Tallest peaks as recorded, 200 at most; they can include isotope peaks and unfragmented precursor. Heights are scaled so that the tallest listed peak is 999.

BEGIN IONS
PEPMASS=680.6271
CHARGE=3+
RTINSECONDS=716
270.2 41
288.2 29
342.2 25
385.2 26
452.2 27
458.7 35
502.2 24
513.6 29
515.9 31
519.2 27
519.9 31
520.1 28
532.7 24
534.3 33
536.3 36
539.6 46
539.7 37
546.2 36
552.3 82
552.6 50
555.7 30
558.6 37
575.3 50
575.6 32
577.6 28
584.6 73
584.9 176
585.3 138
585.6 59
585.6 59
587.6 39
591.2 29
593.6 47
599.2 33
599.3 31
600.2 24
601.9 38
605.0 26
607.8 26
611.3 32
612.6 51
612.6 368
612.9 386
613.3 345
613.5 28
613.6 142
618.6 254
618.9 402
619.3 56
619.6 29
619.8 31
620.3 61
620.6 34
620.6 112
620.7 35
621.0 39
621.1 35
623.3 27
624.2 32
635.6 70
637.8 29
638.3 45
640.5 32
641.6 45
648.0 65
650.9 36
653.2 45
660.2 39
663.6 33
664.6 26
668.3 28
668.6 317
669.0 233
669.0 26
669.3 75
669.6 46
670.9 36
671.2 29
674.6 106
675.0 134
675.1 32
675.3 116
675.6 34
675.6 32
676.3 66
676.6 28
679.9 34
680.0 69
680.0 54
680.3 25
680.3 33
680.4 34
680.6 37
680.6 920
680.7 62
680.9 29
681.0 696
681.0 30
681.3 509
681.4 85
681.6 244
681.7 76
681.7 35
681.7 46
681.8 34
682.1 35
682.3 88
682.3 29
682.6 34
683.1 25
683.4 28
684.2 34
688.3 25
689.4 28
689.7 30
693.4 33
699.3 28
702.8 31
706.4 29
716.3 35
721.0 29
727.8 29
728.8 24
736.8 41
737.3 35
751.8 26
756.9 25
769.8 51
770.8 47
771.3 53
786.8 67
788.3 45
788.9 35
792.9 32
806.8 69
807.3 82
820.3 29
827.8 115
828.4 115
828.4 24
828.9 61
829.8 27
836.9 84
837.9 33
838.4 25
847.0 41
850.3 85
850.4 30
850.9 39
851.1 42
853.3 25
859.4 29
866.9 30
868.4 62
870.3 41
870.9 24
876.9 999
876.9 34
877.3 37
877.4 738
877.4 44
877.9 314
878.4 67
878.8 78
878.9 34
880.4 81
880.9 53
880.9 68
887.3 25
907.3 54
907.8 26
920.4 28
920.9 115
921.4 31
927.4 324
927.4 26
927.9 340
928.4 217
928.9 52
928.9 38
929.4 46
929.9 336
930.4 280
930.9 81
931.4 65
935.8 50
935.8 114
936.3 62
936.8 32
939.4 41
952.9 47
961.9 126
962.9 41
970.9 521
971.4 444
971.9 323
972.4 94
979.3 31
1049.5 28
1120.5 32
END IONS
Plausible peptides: {"VSTPDEHPGGHDRDDGSVY": "high"}
PTMs: none
Calculated monoisotopic mass: 2038.8617 Da
Mass error: -1.1 ppm
Share of listed intensity explained: 21%
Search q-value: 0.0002
Protein match: Synemin (SYNM, O15061)
Location: 832-850
Protein's organism: Homo sapiens
Measured neutral mass: 2038.859 Da
Order taken from the database: D5-G9, G10-G16
Annotation: 288.2 (b3) | 385.2 (b4) | 584.9 (y16 3+) | 618.9 (y17 3+) | 620.6 (b18 3+) | 675.0 (prec-H2O 3+) | 827.8 (b16-H2O 2+) | 836.9 (b16 2+) | 876.9 (y16 2+) | 880.4 (b17 2+) | 920.4 (b9) | 920.9 (b18-H2O 2+) | 927.9 (y17 2+) | 929.9 (b18 2+) | 961.9 (y18-H2O 2+) | 970.9 (y18 2+) | 1120.5 (y10)

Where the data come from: The sample material stems from Homo sapiens. Conditions of this sample: material: neural retina; clinical group: healthy (no visual impairment). Proteolysis was carried out with chymotrypsin. The experiment used timsTOF Pro 2 as its mass spectrometer. Low-resolution MS/MS; allow 0.5 m/z on fragment masses.